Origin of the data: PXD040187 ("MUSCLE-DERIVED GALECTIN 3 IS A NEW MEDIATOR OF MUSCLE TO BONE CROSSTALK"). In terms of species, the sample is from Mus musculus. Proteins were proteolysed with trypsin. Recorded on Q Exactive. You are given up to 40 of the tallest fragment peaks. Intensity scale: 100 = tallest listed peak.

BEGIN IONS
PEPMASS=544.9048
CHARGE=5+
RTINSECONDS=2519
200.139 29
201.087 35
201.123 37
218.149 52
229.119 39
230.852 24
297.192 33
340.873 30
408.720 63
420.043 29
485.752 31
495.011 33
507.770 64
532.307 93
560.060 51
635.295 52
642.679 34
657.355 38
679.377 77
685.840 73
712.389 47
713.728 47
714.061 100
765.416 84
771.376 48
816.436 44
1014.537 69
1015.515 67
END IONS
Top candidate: VKAEGPGLNRTGVELGKPTHFTVNAK
ID confidence: 60%
Observed mass: 2719.488 Da
Peak annotations:
218.149,y2
532.307,y5
679.377,y6
816.436,y7
408.720,y7++
1014.537,y9
507.770,y9++
713.728,y20+++
200.139,y2-H2O
201.123,y2-NH3
712.389,y13-H2O++
201.087,int. AE
229.119,int. VE
714.061,y20+++ iso1